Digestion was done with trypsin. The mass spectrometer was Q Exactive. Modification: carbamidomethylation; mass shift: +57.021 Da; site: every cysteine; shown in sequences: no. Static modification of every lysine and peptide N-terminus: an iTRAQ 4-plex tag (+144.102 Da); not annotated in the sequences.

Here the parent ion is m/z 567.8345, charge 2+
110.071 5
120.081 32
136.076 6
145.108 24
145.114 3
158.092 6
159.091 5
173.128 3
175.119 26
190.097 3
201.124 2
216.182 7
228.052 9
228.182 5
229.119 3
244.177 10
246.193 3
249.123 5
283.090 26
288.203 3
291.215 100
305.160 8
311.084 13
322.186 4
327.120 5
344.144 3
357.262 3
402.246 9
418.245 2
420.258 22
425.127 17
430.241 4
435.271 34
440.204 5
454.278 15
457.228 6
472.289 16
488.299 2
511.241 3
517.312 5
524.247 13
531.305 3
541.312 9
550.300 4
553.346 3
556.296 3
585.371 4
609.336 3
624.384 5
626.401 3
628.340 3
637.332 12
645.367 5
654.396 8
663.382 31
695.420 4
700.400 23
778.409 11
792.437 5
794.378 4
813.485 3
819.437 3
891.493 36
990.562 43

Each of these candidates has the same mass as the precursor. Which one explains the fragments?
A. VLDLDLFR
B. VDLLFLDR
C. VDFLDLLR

Selected: A, VLDLDLFR.

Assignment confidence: near certain, 99%
Ions assigned:
  175.119 y1
  322.186 y2
  435.271 y3
  550.300 y4
  663.382 y5
  778.409 y6
  891.493 y7
  244.177 b1
  357.262 b2
  472.289 b3
  585.371 b4
  700.400 b5
  813.485 b6
  158.092 y1-NH3
  305.160 y2-NH3
  418.245 y3-NH3
  645.367 y5-H2O
  454.278 b3-H2O
  216.182 a1
  344.144 int(DLD)
  457.228 int(LDLD)
  120.081 immonium F
  145.108 cleaved tag